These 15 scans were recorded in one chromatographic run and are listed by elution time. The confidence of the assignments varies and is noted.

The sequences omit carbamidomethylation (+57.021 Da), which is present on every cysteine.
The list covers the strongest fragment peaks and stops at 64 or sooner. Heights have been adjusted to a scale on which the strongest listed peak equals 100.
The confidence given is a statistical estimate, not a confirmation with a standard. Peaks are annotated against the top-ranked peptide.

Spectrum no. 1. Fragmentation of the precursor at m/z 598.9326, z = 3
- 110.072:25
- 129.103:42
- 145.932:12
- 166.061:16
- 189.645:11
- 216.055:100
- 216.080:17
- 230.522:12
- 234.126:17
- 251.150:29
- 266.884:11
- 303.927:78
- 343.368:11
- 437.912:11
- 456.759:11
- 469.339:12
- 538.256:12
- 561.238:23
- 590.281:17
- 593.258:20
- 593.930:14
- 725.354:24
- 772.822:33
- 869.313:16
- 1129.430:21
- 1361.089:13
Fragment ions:
869.313 y7
1129.430 y9
772.822 y13++
561.238 y14+++
251.150 b2
129.103 y1-H2O
593.258 parent-NH3+++
110.072 imm. H
Sequences that fit:
#1 IHTGEKPYECDTCGK, 45%
#2 IHTGEKPYECSECGK, 45%
The evidence is split between these peptides.

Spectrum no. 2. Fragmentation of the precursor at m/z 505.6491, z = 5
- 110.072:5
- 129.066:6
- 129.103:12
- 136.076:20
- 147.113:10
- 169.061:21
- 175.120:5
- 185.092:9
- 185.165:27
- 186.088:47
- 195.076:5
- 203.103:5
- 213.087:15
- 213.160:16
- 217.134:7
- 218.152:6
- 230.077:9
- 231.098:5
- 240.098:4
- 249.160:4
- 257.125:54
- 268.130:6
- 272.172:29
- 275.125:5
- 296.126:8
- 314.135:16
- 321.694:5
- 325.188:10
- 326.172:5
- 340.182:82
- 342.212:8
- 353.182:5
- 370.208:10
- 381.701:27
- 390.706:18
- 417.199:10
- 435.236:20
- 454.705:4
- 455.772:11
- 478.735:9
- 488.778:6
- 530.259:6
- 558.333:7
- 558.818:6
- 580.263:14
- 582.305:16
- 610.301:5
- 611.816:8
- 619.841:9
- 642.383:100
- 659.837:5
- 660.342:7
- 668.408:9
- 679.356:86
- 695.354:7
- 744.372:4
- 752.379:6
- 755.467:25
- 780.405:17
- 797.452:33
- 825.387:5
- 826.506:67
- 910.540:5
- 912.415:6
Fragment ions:
147.113 y1
218.152 y2
659.837 y11++
695.354 y12++
752.379 y13++
275.125 b2
417.199 b4
580.263 b5
454.705 b8++
129.103 y1-H2O
110.072 imm. H
136.076 imm. Y
660.342 y11++ isotope
Sequences that fit:
#1 HHAAYVNN[+0.9840]LNATEEKYHEALAK, 45%
#2 HHAAYVN[+0.9840]NLNATEEKYHEALAK, 40%
The site of the modification is ambiguous.

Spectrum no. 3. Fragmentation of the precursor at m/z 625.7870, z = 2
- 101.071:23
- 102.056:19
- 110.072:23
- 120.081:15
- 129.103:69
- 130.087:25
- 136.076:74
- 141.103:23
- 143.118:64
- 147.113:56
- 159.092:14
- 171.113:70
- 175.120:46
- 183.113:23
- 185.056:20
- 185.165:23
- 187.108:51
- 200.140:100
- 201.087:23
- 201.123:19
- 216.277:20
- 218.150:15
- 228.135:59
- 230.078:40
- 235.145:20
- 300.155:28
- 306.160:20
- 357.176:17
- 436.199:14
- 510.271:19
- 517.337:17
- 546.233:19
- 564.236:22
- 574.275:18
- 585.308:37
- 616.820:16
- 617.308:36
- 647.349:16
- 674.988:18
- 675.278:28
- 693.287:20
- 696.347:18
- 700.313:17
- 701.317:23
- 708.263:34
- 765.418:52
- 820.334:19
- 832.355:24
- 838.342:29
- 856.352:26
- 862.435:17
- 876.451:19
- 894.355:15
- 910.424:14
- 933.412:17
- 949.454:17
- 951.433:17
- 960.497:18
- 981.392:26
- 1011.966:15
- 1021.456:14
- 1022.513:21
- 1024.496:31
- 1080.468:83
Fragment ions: none made
Sequences that fit: not identified

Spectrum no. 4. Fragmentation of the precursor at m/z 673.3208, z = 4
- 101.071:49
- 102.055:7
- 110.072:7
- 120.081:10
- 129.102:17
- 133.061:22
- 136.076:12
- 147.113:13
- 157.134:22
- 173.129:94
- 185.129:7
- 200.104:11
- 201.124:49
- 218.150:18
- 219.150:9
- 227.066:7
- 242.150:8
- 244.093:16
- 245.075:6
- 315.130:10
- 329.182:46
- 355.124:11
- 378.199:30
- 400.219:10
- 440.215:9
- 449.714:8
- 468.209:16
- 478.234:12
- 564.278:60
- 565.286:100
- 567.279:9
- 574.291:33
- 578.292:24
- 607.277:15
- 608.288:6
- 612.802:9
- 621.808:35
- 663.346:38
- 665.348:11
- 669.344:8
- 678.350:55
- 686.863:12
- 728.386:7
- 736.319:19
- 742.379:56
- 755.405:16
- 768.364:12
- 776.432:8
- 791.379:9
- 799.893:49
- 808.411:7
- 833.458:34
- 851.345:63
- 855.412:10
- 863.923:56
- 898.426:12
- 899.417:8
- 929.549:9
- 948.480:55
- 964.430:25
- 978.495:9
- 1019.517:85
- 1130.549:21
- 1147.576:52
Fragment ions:
147.113 y1
218.150 y2
478.234 y4
607.277 y5
736.319 y6
851.345 y7
964.430 y8
755.405 b6
578.292 b9++
621.808 b10++
678.350 b11++
742.379 b12++
799.893 b13++
863.923 b14++
129.102 y1-H2O
201.124 y2-NH3
329.182 y3-H2O
612.802 b10-H2O++
669.344 b11-H2O++
791.379 b13-NH3++
855.412 b14-NH3++
101.071 imm. Q
102.055 imm. E
Sequences that fit:
#1 LRQLEDERN[+0.9840]SLQDQLDEEMEAK, 90%
Formula: C109H180N32O45S; Error: +1.5 ppm; Share of listed intensity explained: 42%; Cleavages seen: 13 of 21; Residues the ladder does not order: L1-D6, E7-N9, M19-E20

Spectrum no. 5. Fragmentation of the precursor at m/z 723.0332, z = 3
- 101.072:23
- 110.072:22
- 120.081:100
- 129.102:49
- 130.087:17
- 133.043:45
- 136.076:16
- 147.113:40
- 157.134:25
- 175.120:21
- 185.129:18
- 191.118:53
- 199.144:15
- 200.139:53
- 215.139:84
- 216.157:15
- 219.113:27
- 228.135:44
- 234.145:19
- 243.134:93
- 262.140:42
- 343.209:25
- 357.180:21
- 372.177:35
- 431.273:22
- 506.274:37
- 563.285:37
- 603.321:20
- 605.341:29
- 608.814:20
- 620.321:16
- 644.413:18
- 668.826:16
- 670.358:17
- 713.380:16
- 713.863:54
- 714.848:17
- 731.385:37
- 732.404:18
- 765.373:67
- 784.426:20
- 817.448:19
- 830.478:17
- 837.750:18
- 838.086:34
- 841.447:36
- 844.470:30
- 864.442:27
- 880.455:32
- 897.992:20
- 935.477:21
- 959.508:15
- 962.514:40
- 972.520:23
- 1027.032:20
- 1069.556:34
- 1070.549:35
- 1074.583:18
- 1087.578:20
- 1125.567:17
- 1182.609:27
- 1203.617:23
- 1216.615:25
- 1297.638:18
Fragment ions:
175.120 y1
343.209 y3
506.274 y4
605.341 y5
765.373 y6
864.442 y7
935.477 y8
185.129 b2
157.134 a2
133.043 imm. C(cam)
136.076 imm. Y
Sequences that fit:
#1 ALNMDDKGITTAAVCVYPAR at M+1, 85%
Formula: C92H152N26O30S2; Share of listed intensity explained: 17%; Cleavages seen: 8 of 19; Residues the ladder does not order: A1-L2, N3-A12, P18-A19

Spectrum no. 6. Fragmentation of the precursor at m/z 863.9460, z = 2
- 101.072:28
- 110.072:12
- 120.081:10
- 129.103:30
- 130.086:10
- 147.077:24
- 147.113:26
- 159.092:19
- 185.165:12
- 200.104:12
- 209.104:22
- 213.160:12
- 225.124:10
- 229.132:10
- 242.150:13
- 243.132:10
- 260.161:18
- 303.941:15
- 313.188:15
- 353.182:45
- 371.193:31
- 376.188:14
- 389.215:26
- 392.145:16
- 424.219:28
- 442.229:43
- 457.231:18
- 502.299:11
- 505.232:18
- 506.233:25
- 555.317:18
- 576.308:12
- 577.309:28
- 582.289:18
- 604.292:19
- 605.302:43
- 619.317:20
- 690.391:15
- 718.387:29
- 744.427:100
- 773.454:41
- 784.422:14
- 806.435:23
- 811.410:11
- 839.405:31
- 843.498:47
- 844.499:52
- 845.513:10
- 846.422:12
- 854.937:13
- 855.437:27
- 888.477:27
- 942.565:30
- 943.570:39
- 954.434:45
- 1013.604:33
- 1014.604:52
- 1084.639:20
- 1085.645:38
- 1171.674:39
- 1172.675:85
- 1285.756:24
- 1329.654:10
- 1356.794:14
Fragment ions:
147.113 y1
389.215 y4
502.299 y5
773.454 y8
888.477 y9
806.435 y15++
839.405 b7
954.434 b8
506.233 b9++
129.103 y1-H2O
130.086 y1-NH3
604.292 b11-H2O++
811.410 a7
854.937 parent-H2O++
855.437 parent-NH3++
101.072 imm. Q
120.081 imm. F
Sequences that fit:
#1 DRSSFFVN[+0.9840]GLTLGGQK, 80%

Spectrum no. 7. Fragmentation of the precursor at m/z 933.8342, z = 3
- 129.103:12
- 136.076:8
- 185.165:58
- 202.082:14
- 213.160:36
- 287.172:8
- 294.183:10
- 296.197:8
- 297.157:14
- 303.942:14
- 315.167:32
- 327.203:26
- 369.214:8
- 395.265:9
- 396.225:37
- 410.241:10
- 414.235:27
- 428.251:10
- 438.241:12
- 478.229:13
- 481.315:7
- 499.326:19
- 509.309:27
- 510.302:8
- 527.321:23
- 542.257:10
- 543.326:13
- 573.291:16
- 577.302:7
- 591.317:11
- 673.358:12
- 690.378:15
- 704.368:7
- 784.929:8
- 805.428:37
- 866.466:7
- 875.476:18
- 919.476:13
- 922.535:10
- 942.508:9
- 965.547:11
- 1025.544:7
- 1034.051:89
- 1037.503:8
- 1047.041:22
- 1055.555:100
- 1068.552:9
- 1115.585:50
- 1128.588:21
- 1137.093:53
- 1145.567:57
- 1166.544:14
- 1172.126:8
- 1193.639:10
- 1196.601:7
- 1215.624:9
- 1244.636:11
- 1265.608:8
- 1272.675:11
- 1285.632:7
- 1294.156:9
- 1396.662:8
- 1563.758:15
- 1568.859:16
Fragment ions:
294.183 y2
805.428 y7
919.476 y8
1145.567 y10
573.291 y10++
1244.636 y11
1568.859 y14
784.929 y14++
942.508 y17++
1055.555 y19++
1137.093 y20++
1193.639 y21++
1294.156 y23++
213.160 b2
327.203 b3
414.235 b4
527.321 b5
690.378 b6
129.103 y1-H2O
297.157 y5-H2O++
1047.041 y19-NH3++
1128.588 y20-NH3++
396.225 b4-H2O
509.309 b5-H2O
673.358 b6-NH3
185.165 a2
499.326 a5
202.082 internal NS
315.167 internal NSL
478.229 internal NSLY
542.257 internal PEGSK[+43.0058]
136.076 imm. Y
Sequences that fit:
#1 LVNSLYPEGSK[+43.0058]PVKVPENPPSMVFK, 85%
Formula: C128H203N31O37S; Error: +4.7 ppm; Share of listed intensity explained: 65%; Cleavages seen: 12 of 24; Residues the ladder does not order: L1-V2, P7-E8, G9-K11, P12-K14, P16-E17, P19-V23, F24-K25

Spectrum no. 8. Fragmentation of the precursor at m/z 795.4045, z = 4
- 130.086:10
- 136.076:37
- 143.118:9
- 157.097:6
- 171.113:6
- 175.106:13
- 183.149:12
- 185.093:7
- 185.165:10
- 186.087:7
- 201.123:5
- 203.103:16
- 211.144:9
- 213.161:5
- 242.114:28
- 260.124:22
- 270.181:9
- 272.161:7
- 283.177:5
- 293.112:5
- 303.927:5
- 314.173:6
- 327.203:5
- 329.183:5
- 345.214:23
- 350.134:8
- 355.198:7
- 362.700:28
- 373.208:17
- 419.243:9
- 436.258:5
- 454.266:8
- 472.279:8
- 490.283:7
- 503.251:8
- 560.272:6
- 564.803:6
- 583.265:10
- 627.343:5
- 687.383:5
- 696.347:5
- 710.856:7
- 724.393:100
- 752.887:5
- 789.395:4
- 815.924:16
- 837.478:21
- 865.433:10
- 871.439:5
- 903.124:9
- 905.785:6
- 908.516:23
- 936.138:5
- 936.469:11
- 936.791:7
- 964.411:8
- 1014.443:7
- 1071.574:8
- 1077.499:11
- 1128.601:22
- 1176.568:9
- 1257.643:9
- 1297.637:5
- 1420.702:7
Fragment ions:
419.243 y3
490.283 y4
627.343 y5
314.173 y5++
724.393 y6
362.700 y6++
837.478 y7
908.516 y8
1071.574 y9
1128.601 y10
564.803 y10++
1257.643 y11
1420.702 y12
710.856 y12++
815.924 y14++
1297.637 y24++
903.124 y25+++
936.138 y26+++
203.103 b2
260.124 b3
373.208 b4
472.279 b5
185.093 b2-H2O
242.114 b3-H2O
355.198 b4-H2O
454.266 b5-H2O
871.439 b18-NH3++
175.106 a2
345.214 a4
143.118 internal GI-CO
157.097 internal GV
171.113 internal GI
183.149 internal PI-CO
185.165 internal IV-CO
201.123 internal VT
211.144 internal PI
213.161 internal IV
270.181 internal GIV
272.161 internal TGI
293.112 internal YE
350.134 internal YEG
503.251 internal PIYE
560.272 internal PIYEG
136.076 imm. Y
936.469 y26+++ isotope
Sequences that fit:
#1 TTGIVLD[-18.0106]SGDGVTHNVPIYEGYALPHAIMR, 20%
#2 TTGIVLDSGD[-18.0106]GVTHNVPIYEGYALPHAIMR, 20%
#3 TTGIVLDS[-18.0106]GDGVTHNVPIYEGYALPHAIMR, 20%
#4 TTGIVLDSGDGVT[-18.0106]HNVPIYEGYALPHAIMR, 20%
The site of the modification is ambiguous.

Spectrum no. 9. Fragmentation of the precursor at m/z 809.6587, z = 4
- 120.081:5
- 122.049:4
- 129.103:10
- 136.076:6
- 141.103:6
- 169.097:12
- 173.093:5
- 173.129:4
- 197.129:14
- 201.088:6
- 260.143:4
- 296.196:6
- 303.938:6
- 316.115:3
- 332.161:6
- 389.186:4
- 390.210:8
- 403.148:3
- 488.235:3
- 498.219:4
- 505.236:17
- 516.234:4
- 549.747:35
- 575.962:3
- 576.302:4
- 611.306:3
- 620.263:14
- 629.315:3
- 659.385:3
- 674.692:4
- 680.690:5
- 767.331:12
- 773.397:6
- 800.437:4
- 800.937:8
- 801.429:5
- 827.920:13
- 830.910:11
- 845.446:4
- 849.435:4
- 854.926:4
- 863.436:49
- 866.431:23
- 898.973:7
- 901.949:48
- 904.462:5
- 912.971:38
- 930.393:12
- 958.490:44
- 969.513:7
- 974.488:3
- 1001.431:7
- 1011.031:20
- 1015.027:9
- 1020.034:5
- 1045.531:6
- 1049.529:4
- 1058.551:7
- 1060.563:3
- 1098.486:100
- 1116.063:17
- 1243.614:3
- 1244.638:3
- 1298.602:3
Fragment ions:
390.210 y3
505.236 y4
620.263 y5
767.331 y6
930.393 y7
1001.431 y8
1098.486 y9
549.747 y9++
1298.602 y11
260.143 b2
389.186 b3
1049.529 b9
1243.614 b11
827.920 b15++
863.436 b16++
575.962 b16+++
912.971 b17++
969.513 b18++
1020.034 b19++
854.926 b16-NH3++
904.462 b17-NH3++
1011.031 b19-H2O++
1060.563 b20-H2O++
141.103 internal PA-CO
169.097 internal PA
173.093 internal AE-CO
197.129 internal PV
201.088 internal AE
332.161 internal PAY
120.081 imm. F
136.076 imm. Y
576.302 b16+++ isotope
Sequences that fit:
#1 MKEIAEAYLGHPVTNAVITVPAYFN[+0.9840]DSQR, 99%
Formula: C145H223N37O45S; Error: +1.2 ppm; Share of listed intensity explained: 61%; Cleavages seen: 16 of 28; Residues the ladder does not order: M1-K2, I4-L9, G10-H11, P12-N15, S27-R29

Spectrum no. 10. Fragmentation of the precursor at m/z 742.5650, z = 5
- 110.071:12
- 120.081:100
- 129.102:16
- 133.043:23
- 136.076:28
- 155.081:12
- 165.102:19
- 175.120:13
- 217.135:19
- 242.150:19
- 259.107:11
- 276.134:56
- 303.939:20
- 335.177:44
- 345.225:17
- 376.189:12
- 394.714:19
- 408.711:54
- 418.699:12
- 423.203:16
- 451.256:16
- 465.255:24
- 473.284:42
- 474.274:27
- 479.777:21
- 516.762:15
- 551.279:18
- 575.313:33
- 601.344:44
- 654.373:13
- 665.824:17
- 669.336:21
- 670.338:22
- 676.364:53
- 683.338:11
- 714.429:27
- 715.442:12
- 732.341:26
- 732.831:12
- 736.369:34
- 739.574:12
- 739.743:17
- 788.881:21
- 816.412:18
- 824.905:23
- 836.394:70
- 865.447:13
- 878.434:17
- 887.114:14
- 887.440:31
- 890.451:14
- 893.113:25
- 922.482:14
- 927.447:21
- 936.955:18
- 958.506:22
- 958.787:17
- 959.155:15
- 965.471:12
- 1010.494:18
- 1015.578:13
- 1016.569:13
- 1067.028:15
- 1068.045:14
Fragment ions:
175.120 y1
345.225 y3
474.274 y4
575.313 y5
676.364 y6
836.394 y7
418.699 y7++
516.762 y9++
824.905 y14++
936.955 y16++
1010.494 y17++
1067.028 y18++
927.447 y24+++
669.336 b5
335.177 b5++
816.412 b6
408.711 b6++
465.255 b7++
551.279 b9++
732.341 b12++
788.881 b13++
893.113 b22+++
376.189 internal DFL
110.071 imm. H
120.081 imm. F
133.043 imm. C(cam)
Sequences that fit:
#1 IRFHDFLGDSW[+31.9898]GILFSHPRDFTPVCTTELGR, 85%
Formula: C168H246N46O48S; Error: -1.5 ppm; Share of listed intensity explained: 50%; Cleavages seen: 16 of 30; Residues the ladder does not order: I1-D5, G8-D9, S10-G12, S16-H17, P18-T22, P23-V24, L29-G30

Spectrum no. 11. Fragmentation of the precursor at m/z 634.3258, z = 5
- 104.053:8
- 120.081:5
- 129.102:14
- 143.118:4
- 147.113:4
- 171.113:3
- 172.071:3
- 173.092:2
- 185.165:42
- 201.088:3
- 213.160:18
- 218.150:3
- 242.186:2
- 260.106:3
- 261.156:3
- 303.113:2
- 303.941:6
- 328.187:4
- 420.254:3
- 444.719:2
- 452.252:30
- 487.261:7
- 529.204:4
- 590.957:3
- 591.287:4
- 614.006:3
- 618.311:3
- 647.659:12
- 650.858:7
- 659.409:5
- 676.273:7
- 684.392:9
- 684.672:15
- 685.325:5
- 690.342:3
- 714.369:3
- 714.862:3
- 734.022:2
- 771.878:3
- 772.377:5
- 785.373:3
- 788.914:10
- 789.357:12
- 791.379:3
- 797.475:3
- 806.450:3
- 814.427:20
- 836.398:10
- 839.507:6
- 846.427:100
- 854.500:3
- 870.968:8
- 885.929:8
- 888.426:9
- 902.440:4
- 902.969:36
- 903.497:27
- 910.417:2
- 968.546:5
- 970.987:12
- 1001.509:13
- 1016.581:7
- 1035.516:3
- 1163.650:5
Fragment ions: none made
Sequences that fit: no peptide assigned

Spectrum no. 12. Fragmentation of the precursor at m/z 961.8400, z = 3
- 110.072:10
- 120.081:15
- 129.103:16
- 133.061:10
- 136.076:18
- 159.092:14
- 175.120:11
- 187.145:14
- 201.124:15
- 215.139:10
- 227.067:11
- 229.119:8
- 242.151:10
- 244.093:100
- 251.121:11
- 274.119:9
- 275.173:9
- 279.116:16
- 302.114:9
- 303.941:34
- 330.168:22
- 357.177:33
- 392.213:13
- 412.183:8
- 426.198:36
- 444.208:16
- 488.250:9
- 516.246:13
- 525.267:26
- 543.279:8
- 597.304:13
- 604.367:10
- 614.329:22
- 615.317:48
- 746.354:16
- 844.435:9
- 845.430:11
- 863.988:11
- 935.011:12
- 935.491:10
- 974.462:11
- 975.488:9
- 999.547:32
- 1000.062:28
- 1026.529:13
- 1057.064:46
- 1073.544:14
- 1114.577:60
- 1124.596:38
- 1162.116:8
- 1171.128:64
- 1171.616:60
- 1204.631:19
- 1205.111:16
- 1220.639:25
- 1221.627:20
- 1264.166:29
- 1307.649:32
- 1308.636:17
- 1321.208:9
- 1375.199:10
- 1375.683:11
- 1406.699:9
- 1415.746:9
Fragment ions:
392.213 y4
604.367 y6
1415.746 y14
863.988 y17++
999.547 y20++
1057.064 y21++
1114.577 y22++
1171.128 y23++
1220.639 y24++
1264.166 y25++
244.093 b2
357.177 b3
444.208 b4
543.279 b5
129.103 y1-H2O
1162.116 y23-H2O++
227.067 b2-NH3
426.198 b4-H2O
525.267 b5-H2O
201.124 internal LS
229.119 internal LD
242.151 internal QL
Sequences that fit:
#1 DQLSVLDN[+0.9840]GVDIVVGTPGRLDDLVSTGK, 90%
Formula: C123H207N33O46; Error: +3.8 ppm; Share of listed intensity explained: 46%; Cleavages seen: 11 of 27; Residues the ladder does not order: D1-Q2, G9-D11, I12-V14, G15-D22, L23-V24, S25-K28

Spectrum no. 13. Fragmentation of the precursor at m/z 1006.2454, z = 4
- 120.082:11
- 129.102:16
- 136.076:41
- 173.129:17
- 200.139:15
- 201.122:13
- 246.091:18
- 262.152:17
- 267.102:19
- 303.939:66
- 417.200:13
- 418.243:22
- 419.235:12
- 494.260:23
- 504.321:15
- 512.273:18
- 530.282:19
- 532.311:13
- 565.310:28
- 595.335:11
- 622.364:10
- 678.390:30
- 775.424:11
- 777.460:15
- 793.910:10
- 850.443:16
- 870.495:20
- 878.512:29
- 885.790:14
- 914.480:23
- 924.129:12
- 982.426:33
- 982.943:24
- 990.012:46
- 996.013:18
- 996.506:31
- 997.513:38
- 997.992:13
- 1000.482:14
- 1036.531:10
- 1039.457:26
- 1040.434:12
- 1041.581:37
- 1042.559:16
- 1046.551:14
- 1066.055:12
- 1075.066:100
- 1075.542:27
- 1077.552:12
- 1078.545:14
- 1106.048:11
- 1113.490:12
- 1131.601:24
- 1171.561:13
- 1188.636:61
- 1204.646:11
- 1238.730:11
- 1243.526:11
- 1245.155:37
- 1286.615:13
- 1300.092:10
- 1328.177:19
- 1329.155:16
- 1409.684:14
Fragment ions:
262.152 y2
418.243 y4
565.310 y5
678.390 y6
777.460 y7
878.512 y8
1041.581 y9
1204.646 y10
1000.482 y26+++
200.139 b2
793.910 b15++
850.443 b16++
914.480 b17++
996.013 b18++
1077.552 b19++
1106.048 b20++
1171.561 b21++
1286.615 b23++
1075.542 b10-H2O
120.082 imm. F
136.076 imm. Y
Sequences that fit:
#1 AKNPWPNVDAHSGVLLQYYGMTEMNYYTVLFGVSR at M+1, 95%
Formula: C184H270N46O52S2; Share of listed intensity explained: 31%; Cleavages seen: 18 of 34; Residues the ladder does not order: A1-K2, N3-D9, A10-L15, T22-E23, M24-N25, G32-V33, S34-R35

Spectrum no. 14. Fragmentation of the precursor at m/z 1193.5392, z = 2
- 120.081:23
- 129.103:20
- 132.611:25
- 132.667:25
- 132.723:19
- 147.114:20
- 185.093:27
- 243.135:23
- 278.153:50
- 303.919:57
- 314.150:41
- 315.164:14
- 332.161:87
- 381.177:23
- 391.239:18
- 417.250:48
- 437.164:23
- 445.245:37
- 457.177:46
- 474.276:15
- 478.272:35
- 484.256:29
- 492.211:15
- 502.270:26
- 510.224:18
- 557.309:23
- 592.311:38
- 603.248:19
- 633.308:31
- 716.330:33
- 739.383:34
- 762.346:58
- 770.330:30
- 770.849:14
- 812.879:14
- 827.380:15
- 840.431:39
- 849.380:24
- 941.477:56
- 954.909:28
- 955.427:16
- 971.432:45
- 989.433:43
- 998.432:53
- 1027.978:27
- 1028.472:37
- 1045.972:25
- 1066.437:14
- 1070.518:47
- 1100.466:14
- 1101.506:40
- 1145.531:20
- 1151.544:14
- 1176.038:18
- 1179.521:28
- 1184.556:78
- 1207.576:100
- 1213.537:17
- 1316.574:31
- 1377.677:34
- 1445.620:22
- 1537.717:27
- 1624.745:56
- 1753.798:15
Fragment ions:
147.114 y1
278.153 y2
391.239 y3
478.272 y4
592.311 y5
739.383 y6
840.431 y7
941.477 y8
1070.518 y9
1207.576 y10
1377.677 y12
1537.717 y13
1624.745 y14
812.879 y14++
1753.798 y15
971.432 y17++
1027.978 y18++
1101.506 y19++
185.093 b2
332.161 b3
445.245 b4
502.270 b5
633.308 b6
762.346 b7
849.380 b8
1066.437 b10
1179.521 b11
1316.574 b12
1445.620 b13
954.909 b17++
998.432 b18++
129.103 y1-H2O
314.150 b3-H2O
484.256 b5-H2O
989.433 b18-H2O++
1045.972 b19-H2O++
417.250 a4
1184.556 parent-H2O++
120.081 imm. F
1028.472 y18++ isotope
Sequences that fit:
#1 PSFLGMESCGIHETTFNSIMK, 90%
Formula: C103H160N26O33S3; Error: -6.9 ppm; Share of listed intensity explained: 74%; Cleavages seen: 19 of 20; Residues the ladder does not order: P1-S2

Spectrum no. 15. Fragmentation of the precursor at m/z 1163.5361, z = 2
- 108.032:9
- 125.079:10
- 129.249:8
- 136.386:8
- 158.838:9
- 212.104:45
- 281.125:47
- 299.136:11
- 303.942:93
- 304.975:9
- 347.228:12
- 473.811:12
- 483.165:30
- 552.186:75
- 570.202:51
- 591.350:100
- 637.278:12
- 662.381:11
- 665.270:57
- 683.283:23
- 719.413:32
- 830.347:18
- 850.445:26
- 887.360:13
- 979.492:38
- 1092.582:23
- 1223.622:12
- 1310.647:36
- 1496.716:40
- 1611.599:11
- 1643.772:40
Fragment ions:
347.228 y3
591.350 y5
662.381 y6
719.413 y7
850.445 y8
979.492 y9
1092.582 y10
1223.622 y11
1310.647 y12
1496.716 y14
1643.772 y15
483.165 b4
570.202 b5
683.283 b6
830.347 b7
887.360 b8
552.186 b5-H2O
665.270 b6-H2O
Sequences that fit:
#1 CQPN[-17.0265]SIFGESMIEMGAPFSLK, 45%
#2 CQ[-17.0265]PNSIFGESMIEMGAPFSLK, 30%
The site of the modification is ambiguous.

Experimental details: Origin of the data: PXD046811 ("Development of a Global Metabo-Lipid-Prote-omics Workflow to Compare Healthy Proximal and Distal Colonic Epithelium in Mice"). The material is from Mus musculus. Proximal and distal colonic epithelium of healthy wild-type mice were compared using a combined metabolomics, lipidomics and proteomics workflow. Each colon region was sampled from four mice in three biopsies each. The proteomics data are label-free. MTBE/MeOH/NH4Cl extraction; protein pellet lysed in urea, reduced, alkylated, trypsin digested, C18 desalted; nanoLC Q Exactive HF-X, DDA, positive mode. Recorded for this sample: genotype: wild type; health: healthy. enzyme=trypsin. Setup: Q Exactive HF-X, HCD.